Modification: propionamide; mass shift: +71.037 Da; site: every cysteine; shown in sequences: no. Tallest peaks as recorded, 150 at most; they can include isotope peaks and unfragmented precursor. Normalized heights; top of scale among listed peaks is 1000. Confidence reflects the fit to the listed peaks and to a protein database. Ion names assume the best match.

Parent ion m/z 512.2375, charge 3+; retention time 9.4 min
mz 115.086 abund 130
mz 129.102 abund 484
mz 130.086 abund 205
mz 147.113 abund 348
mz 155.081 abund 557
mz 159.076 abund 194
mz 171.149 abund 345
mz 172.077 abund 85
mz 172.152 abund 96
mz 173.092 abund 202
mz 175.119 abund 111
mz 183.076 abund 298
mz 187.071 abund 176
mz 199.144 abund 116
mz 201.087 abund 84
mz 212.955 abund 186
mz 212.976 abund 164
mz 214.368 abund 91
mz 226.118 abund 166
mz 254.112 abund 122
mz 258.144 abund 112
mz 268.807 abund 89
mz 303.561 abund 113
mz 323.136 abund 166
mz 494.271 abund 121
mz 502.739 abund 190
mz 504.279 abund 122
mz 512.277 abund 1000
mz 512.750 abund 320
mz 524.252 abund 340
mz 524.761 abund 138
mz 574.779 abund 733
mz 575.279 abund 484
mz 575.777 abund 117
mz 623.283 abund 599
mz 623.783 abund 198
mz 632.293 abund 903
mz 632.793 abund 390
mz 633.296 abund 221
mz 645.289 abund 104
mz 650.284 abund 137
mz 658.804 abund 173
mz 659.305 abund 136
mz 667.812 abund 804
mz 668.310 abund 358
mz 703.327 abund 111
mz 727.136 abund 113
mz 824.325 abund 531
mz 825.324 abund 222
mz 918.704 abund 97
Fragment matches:
- 129.102: y1-H2O
- 130.086: y1-NH3
- 147.113: y1
- 159.076: internal AD-CO
- 173.092: a2
- 183.076: b2-H2O
- 187.071: internal AD
- 201.087: b2
- 254.112: b3-H2O
- 258.144: y2-NH3
- 504.279: y4
- 524.252: y8^2+
- 574.779: y9^2+
- 575.279: y9^2+ 13C
- 575.777: y9^2+ 13C2
- 623.283: y10-H2O^2+
- 623.783: y10-H2O^2+ 13C
- 632.293: y10^2+
- 632.793: y10^2+ 13C
- 633.296: y10^2+ 13C2
- 658.804: y11-H2O^2+
- 659.305: y11-H2O^2+ 13C
- 667.812: y11^2+
- 668.310: y11^2+ 13C
- 703.327: y12^2+
Possible peptides:
1) EAADTEREETQQK - near certain, 99%
Elemental formula: C60H99N19O28 | Theoretical neutral mass: 1533.6907 Da | Error: -0.0 ppm | Matched intensity: 59% | Bonds covered: 7 of 12 | Neutral mass: 1533.691 Da | Residues the ladder does not order: E6-E9, T10-Q12

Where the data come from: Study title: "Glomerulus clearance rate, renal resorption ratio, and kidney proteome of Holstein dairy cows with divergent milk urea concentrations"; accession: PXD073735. Species sampled: Bos taurus. Experimental condition: strain: German Holstein; material: kidney cortex and medulla; medium: total mixed ration, 15% crude protein. Digestion: trypsin. The peptides were measured on Q Exactive HF.